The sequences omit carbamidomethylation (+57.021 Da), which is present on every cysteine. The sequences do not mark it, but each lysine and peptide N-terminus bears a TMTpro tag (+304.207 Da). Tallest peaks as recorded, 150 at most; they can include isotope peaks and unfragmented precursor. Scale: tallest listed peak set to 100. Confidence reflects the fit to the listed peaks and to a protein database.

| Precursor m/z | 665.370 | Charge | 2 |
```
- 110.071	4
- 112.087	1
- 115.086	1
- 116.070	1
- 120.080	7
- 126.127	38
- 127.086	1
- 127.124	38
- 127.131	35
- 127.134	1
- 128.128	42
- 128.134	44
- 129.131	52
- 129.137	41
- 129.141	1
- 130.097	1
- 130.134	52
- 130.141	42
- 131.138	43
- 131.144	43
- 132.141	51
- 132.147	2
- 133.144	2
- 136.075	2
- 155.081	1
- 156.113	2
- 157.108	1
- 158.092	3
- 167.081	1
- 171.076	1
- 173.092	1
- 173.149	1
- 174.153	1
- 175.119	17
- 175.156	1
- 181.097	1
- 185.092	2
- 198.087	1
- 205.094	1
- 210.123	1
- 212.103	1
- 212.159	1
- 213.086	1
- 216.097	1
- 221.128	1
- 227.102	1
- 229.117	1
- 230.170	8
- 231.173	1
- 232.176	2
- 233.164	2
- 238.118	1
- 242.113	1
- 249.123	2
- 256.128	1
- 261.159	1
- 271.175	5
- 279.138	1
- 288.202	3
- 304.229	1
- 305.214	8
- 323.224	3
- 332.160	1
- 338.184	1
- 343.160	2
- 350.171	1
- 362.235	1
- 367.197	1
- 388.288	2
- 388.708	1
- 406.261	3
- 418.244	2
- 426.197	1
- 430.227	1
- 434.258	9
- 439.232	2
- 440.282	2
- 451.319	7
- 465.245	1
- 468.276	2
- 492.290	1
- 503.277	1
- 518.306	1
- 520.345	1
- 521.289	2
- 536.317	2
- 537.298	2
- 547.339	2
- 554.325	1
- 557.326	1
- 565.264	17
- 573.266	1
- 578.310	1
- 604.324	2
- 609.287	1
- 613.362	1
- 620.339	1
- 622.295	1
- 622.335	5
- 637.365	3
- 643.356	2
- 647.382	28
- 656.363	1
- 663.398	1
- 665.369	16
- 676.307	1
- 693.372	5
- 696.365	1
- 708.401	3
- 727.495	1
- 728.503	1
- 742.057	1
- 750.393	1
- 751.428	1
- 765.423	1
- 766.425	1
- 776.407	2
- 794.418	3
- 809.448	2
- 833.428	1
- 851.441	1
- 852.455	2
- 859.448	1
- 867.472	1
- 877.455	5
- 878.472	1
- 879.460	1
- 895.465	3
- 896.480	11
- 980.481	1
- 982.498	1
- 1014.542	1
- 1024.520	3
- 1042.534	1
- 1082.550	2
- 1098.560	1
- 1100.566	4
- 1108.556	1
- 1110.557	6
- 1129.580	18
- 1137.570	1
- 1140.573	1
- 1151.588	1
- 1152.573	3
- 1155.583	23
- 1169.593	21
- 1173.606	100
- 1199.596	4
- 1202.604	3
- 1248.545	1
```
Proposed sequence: ESTATTFLR
How sure: confident, 99%
Mods: only the fixed ones
Elemental formula: C52[13C]7H97N13[15N]2O19
Calculated mass: 1328.7261 Da
Observed mass: 1328.725 Da
Residues whose order the peaks leave open: none
Peak assignments:
m/z 112.087: Imm-R-17
m/z 120.080: Imm-F
m/z 126.127: tag reporter
m/z 127.124: tag reporter
m/z 127.131: tag reporter
m/z 127.134: tag reporter
m/z 128.128: tag reporter
m/z 128.134: tag reporter
m/z 129.131: tag reporter
m/z 129.137: tag reporter
m/z 129.141: tag reporter
m/z 130.134: tag reporter
m/z 130.141: tag reporter
m/z 131.138: tag reporter
m/z 131.144: tag reporter
m/z 132.141: tag reporter
m/z 132.147: tag reporter
m/z 133.144: tag reporter
m/z 157.108: y1-18
m/z 158.092: y1-17
m/z 175.119: y1
m/z 271.175: y2-17
m/z 288.202: y2
m/z 305.214: intact tag
m/z 332.160: internal TTF-18
m/z 350.171: internal TTF
m/z 406.261: a1
m/z 418.244: y3-17
m/z 434.258: b1
m/z 503.277: b2-18
m/z 518.306: y4-18
m/z 521.289: b2
m/z 536.317: y4
m/z 604.324: b3-18
m/z 620.339: y5-17
m/z 622.335: b3
m/z 637.365: y5
m/z 656.363: prec-18^2
m/z 665.369: prec^2
m/z 693.372: b4
m/z 708.401: y6
m/z 766.425: a5
m/z 776.407: b5-18
m/z 794.418: b5
m/z 809.448: y7
m/z 867.472: a6
m/z 877.455: b6-18
m/z 878.472: y8-18
m/z 879.460: y8-17
m/z 895.465: b6
m/z 896.480: y8
m/z 1014.542: a7
m/z 1024.520: b7-18
m/z 1042.534: b7

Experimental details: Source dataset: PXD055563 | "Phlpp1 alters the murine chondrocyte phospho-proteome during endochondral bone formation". Sample: Mus musculus. Recorded for this sample: material: chondrocytes; extract: total protein (unenriched); fraction: 12. Digested with trypsin. The peptides were measured on Orbitrap Fusion Lumos.